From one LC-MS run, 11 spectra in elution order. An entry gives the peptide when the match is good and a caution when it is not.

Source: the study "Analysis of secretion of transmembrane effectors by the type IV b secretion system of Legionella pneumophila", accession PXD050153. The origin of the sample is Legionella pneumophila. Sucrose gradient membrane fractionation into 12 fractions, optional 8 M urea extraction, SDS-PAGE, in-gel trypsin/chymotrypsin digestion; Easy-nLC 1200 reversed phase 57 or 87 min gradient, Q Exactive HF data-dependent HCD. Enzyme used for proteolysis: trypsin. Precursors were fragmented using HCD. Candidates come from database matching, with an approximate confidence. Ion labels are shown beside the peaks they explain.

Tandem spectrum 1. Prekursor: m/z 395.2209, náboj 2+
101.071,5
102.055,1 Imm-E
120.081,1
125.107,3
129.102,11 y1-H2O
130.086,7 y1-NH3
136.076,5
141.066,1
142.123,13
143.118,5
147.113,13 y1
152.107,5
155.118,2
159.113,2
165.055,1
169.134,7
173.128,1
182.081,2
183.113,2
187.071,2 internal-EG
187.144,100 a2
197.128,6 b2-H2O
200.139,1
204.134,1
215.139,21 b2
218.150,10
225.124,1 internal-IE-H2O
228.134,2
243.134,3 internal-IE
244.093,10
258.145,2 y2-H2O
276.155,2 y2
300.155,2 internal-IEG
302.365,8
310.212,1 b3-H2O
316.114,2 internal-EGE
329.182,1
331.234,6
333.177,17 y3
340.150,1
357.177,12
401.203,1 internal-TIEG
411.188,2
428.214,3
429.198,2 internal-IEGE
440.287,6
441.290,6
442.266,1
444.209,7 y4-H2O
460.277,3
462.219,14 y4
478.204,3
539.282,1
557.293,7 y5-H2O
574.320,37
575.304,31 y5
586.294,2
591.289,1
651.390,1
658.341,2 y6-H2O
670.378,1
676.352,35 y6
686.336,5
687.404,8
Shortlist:
1. LTIEGEK | 0.99

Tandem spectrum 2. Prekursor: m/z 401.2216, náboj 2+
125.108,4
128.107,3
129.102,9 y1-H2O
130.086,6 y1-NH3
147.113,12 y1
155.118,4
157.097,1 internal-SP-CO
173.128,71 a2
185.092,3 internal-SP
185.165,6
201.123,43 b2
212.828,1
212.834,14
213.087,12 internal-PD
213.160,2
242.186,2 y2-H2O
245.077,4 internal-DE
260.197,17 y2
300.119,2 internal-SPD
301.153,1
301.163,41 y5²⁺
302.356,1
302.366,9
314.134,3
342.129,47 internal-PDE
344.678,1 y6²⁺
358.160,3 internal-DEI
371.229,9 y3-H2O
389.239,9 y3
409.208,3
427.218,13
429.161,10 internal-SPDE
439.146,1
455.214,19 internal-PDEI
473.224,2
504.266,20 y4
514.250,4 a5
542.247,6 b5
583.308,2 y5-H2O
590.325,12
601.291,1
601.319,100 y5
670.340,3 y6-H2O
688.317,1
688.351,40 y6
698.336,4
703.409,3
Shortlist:
1. ISPDEIK | 0.98

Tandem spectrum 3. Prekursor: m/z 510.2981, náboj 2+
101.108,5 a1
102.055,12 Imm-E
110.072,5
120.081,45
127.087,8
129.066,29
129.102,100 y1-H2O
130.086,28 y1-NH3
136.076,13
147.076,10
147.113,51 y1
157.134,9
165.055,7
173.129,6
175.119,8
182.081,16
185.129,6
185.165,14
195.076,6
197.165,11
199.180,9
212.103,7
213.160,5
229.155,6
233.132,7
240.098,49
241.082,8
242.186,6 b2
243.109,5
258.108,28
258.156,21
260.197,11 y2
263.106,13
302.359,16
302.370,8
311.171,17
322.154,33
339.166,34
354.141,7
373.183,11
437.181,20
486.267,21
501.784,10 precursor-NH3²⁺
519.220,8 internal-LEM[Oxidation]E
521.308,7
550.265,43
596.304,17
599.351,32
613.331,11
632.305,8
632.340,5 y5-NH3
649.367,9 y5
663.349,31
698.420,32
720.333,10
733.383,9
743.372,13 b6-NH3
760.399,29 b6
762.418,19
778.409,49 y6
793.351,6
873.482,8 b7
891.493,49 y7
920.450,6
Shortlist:
1. KLEM[Oxidation]EILK | 0.60
2. another sequence or form | 0.40

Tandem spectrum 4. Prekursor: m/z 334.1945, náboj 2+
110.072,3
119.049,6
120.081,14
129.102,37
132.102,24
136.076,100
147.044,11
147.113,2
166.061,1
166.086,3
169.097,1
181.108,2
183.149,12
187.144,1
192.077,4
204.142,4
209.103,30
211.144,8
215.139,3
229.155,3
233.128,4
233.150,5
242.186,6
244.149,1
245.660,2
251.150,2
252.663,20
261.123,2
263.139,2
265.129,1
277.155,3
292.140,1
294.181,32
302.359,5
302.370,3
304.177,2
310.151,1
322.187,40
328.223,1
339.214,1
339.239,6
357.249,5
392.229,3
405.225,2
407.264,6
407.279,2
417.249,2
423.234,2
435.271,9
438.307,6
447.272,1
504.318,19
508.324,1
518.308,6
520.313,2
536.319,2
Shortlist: no reliable match

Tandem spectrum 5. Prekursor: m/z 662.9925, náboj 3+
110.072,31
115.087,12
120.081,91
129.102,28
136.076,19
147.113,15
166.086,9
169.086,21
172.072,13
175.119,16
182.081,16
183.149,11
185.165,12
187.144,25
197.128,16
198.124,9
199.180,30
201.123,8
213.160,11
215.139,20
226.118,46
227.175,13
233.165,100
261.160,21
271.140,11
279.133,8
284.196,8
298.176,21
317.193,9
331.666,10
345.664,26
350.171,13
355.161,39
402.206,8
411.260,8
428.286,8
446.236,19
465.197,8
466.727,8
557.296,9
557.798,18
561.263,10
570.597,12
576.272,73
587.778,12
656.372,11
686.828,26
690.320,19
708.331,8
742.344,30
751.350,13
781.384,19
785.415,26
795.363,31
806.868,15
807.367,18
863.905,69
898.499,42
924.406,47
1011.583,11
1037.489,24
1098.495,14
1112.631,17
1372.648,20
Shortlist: no peptide assigned

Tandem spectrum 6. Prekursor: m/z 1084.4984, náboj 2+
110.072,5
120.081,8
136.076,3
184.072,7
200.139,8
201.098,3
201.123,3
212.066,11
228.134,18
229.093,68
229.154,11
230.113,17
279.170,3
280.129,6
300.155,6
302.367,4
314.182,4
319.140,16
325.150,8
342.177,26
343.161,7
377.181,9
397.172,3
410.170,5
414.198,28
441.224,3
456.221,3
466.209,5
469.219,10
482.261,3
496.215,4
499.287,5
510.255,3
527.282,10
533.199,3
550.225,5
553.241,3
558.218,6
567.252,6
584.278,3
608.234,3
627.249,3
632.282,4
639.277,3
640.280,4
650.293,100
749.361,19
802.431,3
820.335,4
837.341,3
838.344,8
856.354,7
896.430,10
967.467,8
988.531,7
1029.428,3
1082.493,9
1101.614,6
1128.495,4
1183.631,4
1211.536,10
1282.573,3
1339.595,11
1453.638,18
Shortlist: no peptide assigned

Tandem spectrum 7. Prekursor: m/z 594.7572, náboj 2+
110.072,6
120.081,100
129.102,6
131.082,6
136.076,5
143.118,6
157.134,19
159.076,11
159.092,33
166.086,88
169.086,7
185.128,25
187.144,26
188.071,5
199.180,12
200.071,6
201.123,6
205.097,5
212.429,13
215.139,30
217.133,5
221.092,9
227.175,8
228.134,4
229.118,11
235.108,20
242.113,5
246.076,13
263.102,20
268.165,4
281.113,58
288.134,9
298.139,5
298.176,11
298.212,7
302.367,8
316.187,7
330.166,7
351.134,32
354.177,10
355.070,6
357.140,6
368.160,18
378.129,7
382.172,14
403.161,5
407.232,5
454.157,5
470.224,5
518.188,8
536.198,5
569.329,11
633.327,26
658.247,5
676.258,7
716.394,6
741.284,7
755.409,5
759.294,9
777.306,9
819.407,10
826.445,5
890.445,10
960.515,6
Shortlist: unknown

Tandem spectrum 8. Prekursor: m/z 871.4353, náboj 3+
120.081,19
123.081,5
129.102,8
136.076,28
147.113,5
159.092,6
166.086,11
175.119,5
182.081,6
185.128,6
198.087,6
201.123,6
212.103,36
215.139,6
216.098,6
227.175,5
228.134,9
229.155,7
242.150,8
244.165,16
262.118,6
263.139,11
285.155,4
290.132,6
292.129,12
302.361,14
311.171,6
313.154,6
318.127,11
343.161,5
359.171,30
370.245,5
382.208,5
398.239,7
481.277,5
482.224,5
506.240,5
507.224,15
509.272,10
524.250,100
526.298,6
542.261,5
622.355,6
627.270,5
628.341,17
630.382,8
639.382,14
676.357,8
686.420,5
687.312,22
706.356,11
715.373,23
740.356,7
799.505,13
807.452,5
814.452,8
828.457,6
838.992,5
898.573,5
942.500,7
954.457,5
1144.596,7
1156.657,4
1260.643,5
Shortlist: no peptide assigned

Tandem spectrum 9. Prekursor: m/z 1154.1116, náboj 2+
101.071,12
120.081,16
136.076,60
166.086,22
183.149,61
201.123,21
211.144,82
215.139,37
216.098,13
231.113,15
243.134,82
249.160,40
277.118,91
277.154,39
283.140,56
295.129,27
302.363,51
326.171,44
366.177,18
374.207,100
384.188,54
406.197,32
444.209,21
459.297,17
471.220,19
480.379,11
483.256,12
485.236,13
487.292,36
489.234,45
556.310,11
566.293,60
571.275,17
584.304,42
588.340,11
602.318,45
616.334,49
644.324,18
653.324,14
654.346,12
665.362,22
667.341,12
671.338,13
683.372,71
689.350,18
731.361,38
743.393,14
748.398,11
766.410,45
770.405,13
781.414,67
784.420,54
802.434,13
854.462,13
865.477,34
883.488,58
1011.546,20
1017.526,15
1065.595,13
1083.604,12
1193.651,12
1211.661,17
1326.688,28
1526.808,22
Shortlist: no peptide assigned

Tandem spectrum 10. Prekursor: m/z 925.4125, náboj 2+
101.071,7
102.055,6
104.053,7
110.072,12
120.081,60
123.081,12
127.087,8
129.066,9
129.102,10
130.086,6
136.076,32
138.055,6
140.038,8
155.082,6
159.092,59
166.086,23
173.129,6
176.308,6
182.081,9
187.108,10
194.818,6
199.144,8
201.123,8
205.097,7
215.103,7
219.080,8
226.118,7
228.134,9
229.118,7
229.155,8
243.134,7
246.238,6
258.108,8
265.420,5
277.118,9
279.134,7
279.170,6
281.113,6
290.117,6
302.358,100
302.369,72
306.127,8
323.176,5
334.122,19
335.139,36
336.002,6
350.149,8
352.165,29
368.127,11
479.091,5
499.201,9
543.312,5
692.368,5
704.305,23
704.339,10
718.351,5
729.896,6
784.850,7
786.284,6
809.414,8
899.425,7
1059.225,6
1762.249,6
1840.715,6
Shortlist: no confident match

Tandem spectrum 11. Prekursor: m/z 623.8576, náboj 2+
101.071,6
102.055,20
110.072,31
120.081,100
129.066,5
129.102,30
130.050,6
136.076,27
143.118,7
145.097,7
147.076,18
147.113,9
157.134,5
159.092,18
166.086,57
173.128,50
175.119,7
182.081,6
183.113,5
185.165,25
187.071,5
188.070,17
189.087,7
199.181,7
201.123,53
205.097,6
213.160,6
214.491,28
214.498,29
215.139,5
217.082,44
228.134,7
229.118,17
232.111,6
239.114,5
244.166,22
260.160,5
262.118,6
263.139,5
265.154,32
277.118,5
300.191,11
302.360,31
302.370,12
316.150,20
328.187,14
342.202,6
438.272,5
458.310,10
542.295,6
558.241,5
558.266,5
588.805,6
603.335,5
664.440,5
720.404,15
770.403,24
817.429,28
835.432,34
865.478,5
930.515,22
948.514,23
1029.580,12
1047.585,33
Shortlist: not identified